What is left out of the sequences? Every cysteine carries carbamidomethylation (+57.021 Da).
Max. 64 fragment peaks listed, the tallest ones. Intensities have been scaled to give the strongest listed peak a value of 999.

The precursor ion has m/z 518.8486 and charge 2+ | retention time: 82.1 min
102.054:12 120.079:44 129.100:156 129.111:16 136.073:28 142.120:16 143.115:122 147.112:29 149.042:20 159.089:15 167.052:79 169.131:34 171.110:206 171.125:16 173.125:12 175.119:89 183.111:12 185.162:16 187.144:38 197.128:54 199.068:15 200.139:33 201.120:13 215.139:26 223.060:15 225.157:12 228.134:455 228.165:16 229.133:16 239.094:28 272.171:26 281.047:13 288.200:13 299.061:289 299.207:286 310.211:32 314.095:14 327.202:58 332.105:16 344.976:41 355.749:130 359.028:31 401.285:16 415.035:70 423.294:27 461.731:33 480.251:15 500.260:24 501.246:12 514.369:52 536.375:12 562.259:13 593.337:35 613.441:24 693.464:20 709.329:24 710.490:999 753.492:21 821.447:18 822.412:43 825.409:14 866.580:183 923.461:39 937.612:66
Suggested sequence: VAGVPVLLIR
Est. probability: 99%
Modified residues: none | Monoisotopic mass: 1035.6805 Da | Backbone bonds with an ion: 9 of 9 | Order not fixed by the main ion series: none
Peak assignments:
143.12 → a2+
171.11 → b2+
175.12 → y1+
197.13 → internal-VP
200.14 → a3+
228.13 → b3+
288.20 → y2+
299.21 → a4+
310.21 → internal-PVL
327.20 → b4+
355.75 → y6++
401.29 → y3+
423.29 → internal-PVLL
514.37 → y4+
613.44 → y5+
693.46 → y6-NH3+
710.49 → y6+
866.58 → y8+
937.61 → y9+

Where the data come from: The sample analysed here came from Marchantia polymorpha. Conditions of this sample: run type: fraction series; material: thallus with rhizoids; pooled conditions: Tak-1, Tak-2, Mpfer-1, Mpmri-1; extract: strong cation exchange fractionation; fraction: SCX fraction 8. The enzyme used for digestion was trypsin. Spectra were acquired by HCD fragmentation; the instrument was Q Exactive Plus.